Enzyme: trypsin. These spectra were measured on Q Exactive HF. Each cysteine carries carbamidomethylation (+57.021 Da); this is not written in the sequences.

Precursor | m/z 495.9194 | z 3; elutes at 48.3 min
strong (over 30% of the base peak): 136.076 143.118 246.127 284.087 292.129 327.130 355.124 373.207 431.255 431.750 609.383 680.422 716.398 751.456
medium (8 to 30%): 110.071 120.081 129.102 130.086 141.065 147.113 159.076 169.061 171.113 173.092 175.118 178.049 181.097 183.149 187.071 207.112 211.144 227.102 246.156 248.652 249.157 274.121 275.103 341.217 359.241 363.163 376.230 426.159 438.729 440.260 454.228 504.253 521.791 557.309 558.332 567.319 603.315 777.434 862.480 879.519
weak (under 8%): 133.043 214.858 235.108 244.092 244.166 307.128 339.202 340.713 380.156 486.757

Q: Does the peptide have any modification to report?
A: None to report.

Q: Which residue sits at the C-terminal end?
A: Arginine (R)

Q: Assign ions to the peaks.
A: imm H (110.071), imm Y (136.076), a2 (159.076), b2-H2O (169.061), y1 (175.118), b2 (187.071), AY-CO internal (207.112), AY internal (235.108), GDA internal (244.092), y2 (246.156), y4²⁺ (248.652), b3-H2O (284.087), YQ internal (292.129), y6²⁺ (340.713), b4-H2O (355.124), y3 (359.241), AYQ internal (363.163), y7²⁺ (376.230), b5-H2O (426.159), y8-NH3²⁺ (431.750), y8²⁺ (440.260), y9²⁺ (521.791), y10²⁺ (557.309), y5 (609.383), y6 (680.422), y7 (751.456), y8-NH3 (862.480), y8 (879.519)

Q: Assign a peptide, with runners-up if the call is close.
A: EGDAAYQAALHIAR (0.99)

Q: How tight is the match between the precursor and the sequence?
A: The calculated m/z is 495.9197, so the error is -0.6 ppm.